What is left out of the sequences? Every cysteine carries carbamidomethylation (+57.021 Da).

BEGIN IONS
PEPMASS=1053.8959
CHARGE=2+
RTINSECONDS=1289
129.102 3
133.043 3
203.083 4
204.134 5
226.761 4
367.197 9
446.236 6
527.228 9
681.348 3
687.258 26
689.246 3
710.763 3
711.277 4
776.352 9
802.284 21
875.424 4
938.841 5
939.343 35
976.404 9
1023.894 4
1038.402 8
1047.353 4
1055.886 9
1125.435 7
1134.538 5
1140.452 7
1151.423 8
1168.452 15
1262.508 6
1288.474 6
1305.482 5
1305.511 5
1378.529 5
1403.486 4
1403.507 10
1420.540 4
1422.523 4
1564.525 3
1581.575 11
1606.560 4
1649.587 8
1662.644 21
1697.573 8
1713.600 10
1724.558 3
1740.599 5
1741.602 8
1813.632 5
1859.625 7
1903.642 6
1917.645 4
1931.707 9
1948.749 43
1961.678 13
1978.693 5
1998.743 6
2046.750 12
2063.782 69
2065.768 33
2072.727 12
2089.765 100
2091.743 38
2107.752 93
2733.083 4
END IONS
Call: [+43.0058]-DATDRCCFVHDCCYGK (75%); else other (25%)
Measured neutral mass: 2105.777 Da
Fragment matches:
204.134 y2
367.197 y3
527.228 y4
687.258 y5
802.284 y6
939.343 y7
1038.402 y8
1948.749 y15
1168.452 b9
1305.511 b10
1420.540 b11
710.763 b11^2
1740.599 b13
1903.642 b14
129.102 y1-18
1931.707 y15-17
1151.423 b9-17
1288.474 b10-17
1403.507 b11-17
1140.452 a9
133.043 Imm-C(cam)
1741.602 b13+i

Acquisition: Sample details: material: venom (pooled per species); extract: in-solution tryptic digest (FASP); setting: wild-caught, Amazon rainforest. The sample was digested using trypsin. Data were collected on Orbitrap Exploris 480.